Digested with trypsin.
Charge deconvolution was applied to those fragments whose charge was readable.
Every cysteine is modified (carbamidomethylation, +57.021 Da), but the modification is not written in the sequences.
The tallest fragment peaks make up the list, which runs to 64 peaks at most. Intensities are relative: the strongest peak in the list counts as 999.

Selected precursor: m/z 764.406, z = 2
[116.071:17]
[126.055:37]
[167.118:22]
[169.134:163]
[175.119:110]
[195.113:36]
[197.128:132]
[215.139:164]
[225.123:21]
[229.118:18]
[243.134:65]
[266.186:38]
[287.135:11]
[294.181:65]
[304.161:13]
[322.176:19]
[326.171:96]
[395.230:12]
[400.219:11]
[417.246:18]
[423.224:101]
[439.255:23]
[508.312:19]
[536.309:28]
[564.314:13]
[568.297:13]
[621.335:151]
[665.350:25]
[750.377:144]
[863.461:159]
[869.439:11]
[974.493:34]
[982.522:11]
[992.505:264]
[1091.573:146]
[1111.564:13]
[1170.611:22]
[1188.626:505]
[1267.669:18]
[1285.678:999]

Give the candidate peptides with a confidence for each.
ELPPVEIEGFLER (99%)

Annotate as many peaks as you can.
mz,ion
175.12,y1
304.16,y2
417.25,y3
564.31,y4
621.34,y5
750.38,y6
863.46,y7
992.51,y8
1091.57,y9
1188.63,y10
1285.68,y11
243.13,b2
536.31,b5
665.35,b6
1111.56,b10
287.14,y2-NH3
400.22,y3-NH3
974.49,y8-H2O
1170.61,y10-H2O
1267.67,y11-H2O
225.12,b2-H2O
322.18,b3-H2O
215.14,a2
508.31,a5
167.12,int PP-CO
169.13,int PV-CO
195.11,int PP
197.13,int PV
229.12,int VE
294.18,int PPV
326.17,int PVE
423.22,int PPVE
439.26,int PVEI
568.30,int PVEIE